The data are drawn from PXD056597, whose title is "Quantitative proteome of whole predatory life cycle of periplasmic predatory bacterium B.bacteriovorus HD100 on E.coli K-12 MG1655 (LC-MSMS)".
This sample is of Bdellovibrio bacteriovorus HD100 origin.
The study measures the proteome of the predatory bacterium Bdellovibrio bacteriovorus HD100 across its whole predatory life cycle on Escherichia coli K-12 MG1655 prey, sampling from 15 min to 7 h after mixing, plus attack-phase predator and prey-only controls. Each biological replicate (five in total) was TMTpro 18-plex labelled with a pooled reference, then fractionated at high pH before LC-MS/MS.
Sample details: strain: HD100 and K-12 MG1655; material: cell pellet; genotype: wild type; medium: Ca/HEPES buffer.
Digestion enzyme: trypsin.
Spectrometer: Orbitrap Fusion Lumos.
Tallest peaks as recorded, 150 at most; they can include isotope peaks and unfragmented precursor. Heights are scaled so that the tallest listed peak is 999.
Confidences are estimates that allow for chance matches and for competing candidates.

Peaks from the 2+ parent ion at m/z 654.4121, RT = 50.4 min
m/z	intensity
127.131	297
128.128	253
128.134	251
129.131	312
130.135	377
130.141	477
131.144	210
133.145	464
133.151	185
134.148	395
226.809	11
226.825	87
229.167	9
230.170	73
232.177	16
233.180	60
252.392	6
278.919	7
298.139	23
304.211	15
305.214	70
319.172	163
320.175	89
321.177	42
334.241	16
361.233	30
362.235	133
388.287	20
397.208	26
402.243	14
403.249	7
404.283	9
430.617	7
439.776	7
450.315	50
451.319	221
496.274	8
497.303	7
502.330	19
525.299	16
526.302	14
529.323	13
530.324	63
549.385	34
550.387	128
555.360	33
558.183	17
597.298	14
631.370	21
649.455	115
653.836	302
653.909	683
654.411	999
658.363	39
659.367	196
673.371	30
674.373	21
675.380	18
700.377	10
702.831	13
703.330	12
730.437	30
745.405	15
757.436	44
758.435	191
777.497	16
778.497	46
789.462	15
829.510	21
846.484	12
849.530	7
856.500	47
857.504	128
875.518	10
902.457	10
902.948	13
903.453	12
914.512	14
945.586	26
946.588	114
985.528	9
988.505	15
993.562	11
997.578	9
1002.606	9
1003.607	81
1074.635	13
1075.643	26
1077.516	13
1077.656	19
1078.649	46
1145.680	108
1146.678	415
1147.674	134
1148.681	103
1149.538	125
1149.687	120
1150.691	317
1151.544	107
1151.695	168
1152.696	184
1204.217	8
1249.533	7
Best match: [TMTpro]-GPAEVVK[TMTpro] 99%
Modifications: a TMTpro tag on the N-terminus and a TMTpro tag on K7
Molecular formula: C47[13C]14H104N10[15N]4O16
Monoisotopic mass: 1306.8106 Da
Bonds covered: 6 of 6
Source protein: Large ribosomal subunit protein bL21 (rplU, Q6MGS3)
Residues: 141-147
Neutral mass: 1306.810 Da
Peak labels: 127.131 -> reporter ion, 128.128 -> reporter ion, 128.134 -> reporter ion, 129.131 -> reporter ion, 130.135 -> reporter ion, 130.141 -> reporter ion, 131.144 -> reporter ion, 133.145 -> reporter ion, 133.151 -> reporter ion, 134.148 -> reporter ion, 298.139 -> PAE internal, 305.214 -> cleaved tag, 334.241 -> a1, 362.235 -> b1, 397.208 -> PAEV internal, 451.319 -> y1, 496.274 -> PAEVV internal, 502.330 -> a3, 530.324 -> b3, 550.387 -> y2, 631.370 -> a4, 649.455 -> y3, 654.411 -> precursor++, 659.367 -> b4, 730.437 -> a5, 758.435 -> b5, 778.497 -> y4, 829.510 -> a6, 849.530 -> y5, 857.504 -> b6, 946.588 -> y6